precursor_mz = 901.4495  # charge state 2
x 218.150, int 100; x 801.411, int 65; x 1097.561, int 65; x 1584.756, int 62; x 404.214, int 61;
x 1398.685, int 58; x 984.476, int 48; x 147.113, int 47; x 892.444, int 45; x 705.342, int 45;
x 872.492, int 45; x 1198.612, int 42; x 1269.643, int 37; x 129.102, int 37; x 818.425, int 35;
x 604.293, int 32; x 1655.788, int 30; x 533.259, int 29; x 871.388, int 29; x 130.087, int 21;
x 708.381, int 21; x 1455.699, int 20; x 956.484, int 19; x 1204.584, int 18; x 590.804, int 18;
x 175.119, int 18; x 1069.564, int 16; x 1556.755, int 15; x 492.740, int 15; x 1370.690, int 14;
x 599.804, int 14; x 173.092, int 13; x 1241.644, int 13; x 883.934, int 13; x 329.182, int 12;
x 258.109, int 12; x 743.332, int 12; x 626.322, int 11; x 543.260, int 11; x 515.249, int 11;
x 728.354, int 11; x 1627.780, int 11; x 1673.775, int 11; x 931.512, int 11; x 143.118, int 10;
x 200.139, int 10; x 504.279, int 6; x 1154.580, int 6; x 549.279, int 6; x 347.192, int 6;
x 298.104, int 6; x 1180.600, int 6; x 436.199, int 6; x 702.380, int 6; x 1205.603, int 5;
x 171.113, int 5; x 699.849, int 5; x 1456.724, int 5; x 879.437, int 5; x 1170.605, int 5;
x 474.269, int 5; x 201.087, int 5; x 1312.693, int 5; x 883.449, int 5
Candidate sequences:
1) AEGEREAQILTAEGEAK 99%
Modified residues: none
Monoisotopic mass: 1800.8854 Da
Share of listed intensity explained: 86%
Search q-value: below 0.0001
Protein match: Band 7 domain-containing protein (FRAAL2120, Q0RNW7)
Species: Frankia alni
Neutral mass: 1800.884 Da
Order taken from the database: A1-E2, R5-A7
What each peak is: y(1)-H2O at 129.102, y(1)-NH3 at 130.087, y(1) at 147.113, a(2) at 173.092, y(2)-H2O at 200.139, b(2) at 201.087, y(2) at 218.150, b(3) at 258.109, y(3)-H2O at 329.182, y(3) at 347.192, y(4) at 404.214, b(8)++ at 436.199, b(9)++ at 492.740, y(5)-H2O at 515.249, y(5) at 533.259, b(10)++ at 549.279, b(11)-H2O++ at 590.804, b(11)++ at 599.804, y(6) at 604.293, b(12)-H2O++ at 626.322, b(13)++ at 699.849, y(7) at 705.342, y(13)++ at 708.381, b(14)++ at 728.354, b(7) at 743.332, y(15)++ at 801.411, y(8) at 818.425, b(8) at 871.388, p-H2O++ at 892.444, y(9) at 931.512, a(9) at 956.484, b(9) at 984.476, a(10) at 1069.564, b(10) at 1097.561, a(11) at 1170.605, b(11)-H2O at 1180.600, b(11) at 1198.612, y(12)-H2O at 1241.644, b(12) at 1269.643, a(13) at 1370.690, b(13) at 1398.685, b(14) at 1455.699, a(15) at 1556.755, b(15) at 1584.756, b(16) at 1655.788

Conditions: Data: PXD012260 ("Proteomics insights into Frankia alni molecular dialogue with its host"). The sample was sourced from Frankia alni ACN14a. The sample: strain: ACN14a. Enzymatic digestion was performed using trypsin. Spectrometer: Q Exactive.